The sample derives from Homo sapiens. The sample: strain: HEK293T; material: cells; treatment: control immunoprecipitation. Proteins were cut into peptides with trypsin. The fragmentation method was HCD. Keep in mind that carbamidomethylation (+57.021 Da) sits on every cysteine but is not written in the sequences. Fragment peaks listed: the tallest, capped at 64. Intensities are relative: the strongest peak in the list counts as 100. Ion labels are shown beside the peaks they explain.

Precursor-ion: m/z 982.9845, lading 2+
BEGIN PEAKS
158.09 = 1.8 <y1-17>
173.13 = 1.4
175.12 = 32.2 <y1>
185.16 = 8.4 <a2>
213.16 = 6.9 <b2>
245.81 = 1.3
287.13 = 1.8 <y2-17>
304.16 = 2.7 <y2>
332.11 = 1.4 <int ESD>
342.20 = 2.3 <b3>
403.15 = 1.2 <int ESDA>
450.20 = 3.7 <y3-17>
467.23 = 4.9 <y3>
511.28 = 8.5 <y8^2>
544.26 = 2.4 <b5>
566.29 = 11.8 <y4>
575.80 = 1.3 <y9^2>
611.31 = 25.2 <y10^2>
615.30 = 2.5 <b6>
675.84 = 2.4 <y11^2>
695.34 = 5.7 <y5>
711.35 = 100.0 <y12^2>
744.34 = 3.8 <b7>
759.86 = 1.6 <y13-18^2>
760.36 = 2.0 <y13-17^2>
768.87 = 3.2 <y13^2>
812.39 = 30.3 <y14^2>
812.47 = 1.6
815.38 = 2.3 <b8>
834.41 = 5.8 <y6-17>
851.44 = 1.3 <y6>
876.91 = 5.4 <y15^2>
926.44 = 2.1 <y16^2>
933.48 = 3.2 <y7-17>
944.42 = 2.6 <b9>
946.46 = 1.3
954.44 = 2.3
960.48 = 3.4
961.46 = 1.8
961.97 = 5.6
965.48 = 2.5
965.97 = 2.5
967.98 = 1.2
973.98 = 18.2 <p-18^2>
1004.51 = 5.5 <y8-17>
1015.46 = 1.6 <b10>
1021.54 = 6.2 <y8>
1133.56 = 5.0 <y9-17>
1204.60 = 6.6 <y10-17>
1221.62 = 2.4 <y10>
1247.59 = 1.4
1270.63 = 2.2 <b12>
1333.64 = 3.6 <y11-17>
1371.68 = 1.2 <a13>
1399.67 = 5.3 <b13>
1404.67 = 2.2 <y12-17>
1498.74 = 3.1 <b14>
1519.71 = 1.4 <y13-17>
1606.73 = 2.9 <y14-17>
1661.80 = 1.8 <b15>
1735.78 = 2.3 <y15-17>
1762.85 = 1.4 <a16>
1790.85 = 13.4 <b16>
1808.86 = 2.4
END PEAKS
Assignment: LVESDAEAEAVREVYER
P(correct): 99%
Precursor error: +2.9 ppm; Bond coverage: 16 of 16; Protein: Crooked neck-like protein 1 (CRNKL1, Q9BZJ0); Location: 500-516; Residues the ladder does not order: none